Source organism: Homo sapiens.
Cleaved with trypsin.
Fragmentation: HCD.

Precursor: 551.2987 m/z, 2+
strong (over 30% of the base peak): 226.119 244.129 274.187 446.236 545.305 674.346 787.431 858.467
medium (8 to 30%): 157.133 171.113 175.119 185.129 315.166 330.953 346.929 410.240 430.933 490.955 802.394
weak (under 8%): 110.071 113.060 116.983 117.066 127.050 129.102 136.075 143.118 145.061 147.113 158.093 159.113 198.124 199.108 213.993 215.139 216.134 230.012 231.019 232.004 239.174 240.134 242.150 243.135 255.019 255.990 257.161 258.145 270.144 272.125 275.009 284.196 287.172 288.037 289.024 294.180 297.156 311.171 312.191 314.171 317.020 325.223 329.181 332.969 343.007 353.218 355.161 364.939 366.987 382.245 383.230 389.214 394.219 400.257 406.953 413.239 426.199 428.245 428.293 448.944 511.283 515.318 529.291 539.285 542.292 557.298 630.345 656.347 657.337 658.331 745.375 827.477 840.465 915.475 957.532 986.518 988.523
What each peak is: y_1 +R at 175.119 | y_2 +V at 274.187 | y_3 +D at 389.214 | y_4 +G at 446.236 | y_5 +V at 545.305 | y_6 +Q(deam) at 674.346 | y_7 +L at 787.431 | y_7 2+ at 394.219 | y_8 +A at 858.467 | y_9 +V at 957.532 | b_2 +GS at 145.061 | b_3 +V at 244.129 | b_4 +A at 315.166 | b_6 +LQ(deam) at 557.298 | y_1-NH3 at 158.093 | y_2-NH3 at 257.161 | y_8-H2O at 840.465 | b_2-H2O at 127.050 | b_3-H2O at 226.119 | b_4-H2O at 297.156 | b_5-H2O at 410.240 | b_6-H2O at 539.285 | a_2 at 117.066 | a_3 at 216.134 | a_4 at 287.172 | prec-H2O 2+ at 542.292 | internal VA-CO at 143.118 | internal AL-CO at 157.133 | internal VA at 171.113 | internal AL at 185.129 | internal LQ(deam)-CO at 215.139 | internal SVA-H2O at 240.134 | internal LQ(deam) at 243.135 | internal SVA at 258.145 | internal VGD at 272.125 | internal VAL at 284.196 | internal ALQ(deam) at 314.171 | internal VALQ(deam) at 413.239
Best hit: GSVALQ(deam)VGDVR
Confidence: confident, 99%
Elemental formula: C46H80N14O17; Bonds covered: 9 of 10; Measured neutral mass: 1100.583 Da; Stretches of unproven order: G1-S2